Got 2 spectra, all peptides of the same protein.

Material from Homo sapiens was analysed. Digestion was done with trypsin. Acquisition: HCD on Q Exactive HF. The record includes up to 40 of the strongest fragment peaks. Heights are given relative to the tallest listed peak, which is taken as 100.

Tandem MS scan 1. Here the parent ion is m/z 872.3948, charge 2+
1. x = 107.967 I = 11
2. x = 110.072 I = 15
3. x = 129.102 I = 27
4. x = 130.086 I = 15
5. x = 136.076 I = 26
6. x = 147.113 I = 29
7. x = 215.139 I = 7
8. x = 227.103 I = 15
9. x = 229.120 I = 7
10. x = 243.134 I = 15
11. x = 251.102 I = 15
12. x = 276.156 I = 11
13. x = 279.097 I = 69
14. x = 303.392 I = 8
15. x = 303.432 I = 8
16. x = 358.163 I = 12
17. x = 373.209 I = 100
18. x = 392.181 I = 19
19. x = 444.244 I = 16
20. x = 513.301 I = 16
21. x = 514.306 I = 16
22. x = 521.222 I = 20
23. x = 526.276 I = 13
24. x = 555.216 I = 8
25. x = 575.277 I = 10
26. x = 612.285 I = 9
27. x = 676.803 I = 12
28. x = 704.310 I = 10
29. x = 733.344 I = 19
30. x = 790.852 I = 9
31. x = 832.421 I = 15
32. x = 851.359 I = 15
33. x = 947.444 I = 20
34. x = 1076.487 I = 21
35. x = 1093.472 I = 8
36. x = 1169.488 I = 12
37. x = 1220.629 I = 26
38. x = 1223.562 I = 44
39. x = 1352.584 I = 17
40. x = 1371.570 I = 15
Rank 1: YDIEFEDKEMAPEK
Confidence: almost certain
Also possible: none in contention
Matched peaks: 373.21 -> y3 | 279.10 -> b2 | 1223.56 -> y10 | 147.11 -> y1 | 129.10 -> y1-H2O | 136.08 -> immonium Y | 1076.49 -> y9 | 947.44 -> y8 | 521.22 -> b4 | 392.18 -> b3 | 733.34 -> y12 2+ | 1352.58 -> y11 | 444.24 -> y4 | 130.09 -> y1-NH3 | 227.10 -> internal-PE | 243.13 -> internal-IE | 1371.57 -> b11 | 251.10 -> a2 | 832.42 -> y7 | 1169.49 -> b9 | 676.80 -> y11 2+ | 276.16 -> y2 | 575.28 -> y5 | 612.29 -> y10 2+ | 790.85 -> y13 2+ | 215.14 -> internal-IE-CO | 229.12 -> internal-DI

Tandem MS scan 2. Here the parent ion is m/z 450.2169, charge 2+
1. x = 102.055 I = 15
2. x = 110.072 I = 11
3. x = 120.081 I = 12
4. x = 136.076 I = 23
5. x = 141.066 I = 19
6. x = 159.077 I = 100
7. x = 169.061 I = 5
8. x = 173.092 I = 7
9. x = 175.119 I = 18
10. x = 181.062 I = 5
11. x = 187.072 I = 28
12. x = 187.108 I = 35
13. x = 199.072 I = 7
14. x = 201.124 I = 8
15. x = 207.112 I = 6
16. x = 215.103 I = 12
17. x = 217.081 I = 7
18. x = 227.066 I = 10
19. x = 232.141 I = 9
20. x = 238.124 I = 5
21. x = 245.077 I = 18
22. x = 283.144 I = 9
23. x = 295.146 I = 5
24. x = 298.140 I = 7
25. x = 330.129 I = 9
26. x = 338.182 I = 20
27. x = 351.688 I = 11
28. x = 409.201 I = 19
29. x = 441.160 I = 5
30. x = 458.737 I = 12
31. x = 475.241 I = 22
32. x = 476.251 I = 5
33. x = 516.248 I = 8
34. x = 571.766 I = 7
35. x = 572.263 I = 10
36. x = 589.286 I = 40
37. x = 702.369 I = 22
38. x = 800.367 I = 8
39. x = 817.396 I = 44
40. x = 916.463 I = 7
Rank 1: YFIEDGR
Confidence: highly likely
Also possible: none in contention
Matched peaks: 589.29 -> y5 | 136.08 -> immonium Y | 175.12 -> y1 | 102.06 -> immonium E | 120.08 -> immonium F | 572.26 -> y5-NH3 | 283.14 -> a2 | 232.14 -> y2 | 295.15 -> y5 2+
Looks chimeric with: DAEDVDLNHYR (3+), giving 187.07 -> b2 | 338.18 -> y2 | 475.24 -> y3 | 702.37 -> y5 | 817.40 -> y6 | 916.46 -> y7

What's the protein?
Neural cell adhesion molecule L1 (L1CAM, P32004).

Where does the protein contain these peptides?
YFIEDGR (569-575), YDIEFEDKEMAPEK (648-661).

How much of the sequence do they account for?
Covered: 21 of 1257 residues = 2%.